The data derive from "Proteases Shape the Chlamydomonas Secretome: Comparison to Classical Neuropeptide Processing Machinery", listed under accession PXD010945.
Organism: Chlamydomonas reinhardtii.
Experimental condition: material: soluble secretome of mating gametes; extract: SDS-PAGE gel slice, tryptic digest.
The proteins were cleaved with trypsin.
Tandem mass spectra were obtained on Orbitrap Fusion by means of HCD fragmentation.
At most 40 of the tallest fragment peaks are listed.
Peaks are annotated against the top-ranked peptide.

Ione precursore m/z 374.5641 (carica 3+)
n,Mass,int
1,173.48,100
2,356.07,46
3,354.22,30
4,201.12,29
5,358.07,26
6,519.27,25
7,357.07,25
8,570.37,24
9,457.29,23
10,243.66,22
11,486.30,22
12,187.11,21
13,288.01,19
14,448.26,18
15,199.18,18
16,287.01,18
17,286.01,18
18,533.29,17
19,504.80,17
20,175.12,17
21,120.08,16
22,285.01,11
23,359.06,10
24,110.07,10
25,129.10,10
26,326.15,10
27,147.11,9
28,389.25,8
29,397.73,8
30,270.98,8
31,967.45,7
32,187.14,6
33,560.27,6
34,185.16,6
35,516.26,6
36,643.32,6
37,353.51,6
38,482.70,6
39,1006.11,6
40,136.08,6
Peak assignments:
| m/z | ion |
|---|---|
| 110.07 | imm(H) |
| 129.10 | y1-H2O |
| 147.11 | y1 |
| 199.18 | a2 |
| 326.15 | TSH internal |
| 354.22 | y6^2+ |
| 397.73 | y7^2+ |
| 448.26 | y8^2+ |
| 457.29 | y4 |
| 504.80 | y9^2+ |
| 570.37 | y5 |
Best match: LLTSHLGRPK
Assignment confidence: secure, 99%
Other contenders: none
Modified residues: none | Elemental formula: C50H88N16O13 | Mass error: -1.1 ppm | Share of listed intensity explained: 25% | Peptide ends: one end was not made by the enzyme